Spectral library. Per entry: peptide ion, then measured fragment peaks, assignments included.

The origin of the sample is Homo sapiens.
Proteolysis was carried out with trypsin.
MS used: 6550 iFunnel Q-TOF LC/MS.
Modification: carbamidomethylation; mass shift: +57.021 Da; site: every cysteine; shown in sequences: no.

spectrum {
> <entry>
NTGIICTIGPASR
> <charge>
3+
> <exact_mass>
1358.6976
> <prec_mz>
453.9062
MZ	Abund	ion
129.102	598
171.077	1273
175.116	727	y1
187.141	651
188.101	1526	a2
215.625	1377	y4^2
216.097	1906	b2
244.136	1304	y5^2
250.144	690
284.842	575
301.680	1179
317.170	651
342.197	784	y7-18^2
357.679	1189
380.683	587
386.203	1235	b4
395.211	890
401.194	676
409.887	764
424.189	1221
430.242	3989	y4
447.898	864	parent-18^3
450.162	613
462.254	744
480.545	1005
481.276	605	b5-18
487.262	10000	y5
499.287	1021	b5
506.236	569
568.309	1023
600.343	1031	y6
659.309	785	b6
659.355	604
669.352	593
701.391	1589	y7
724.351	745
742.351	978	b7-18
760.362	1775	b7
862.429	585
914.446	648
}
Match confidence: confident, 99%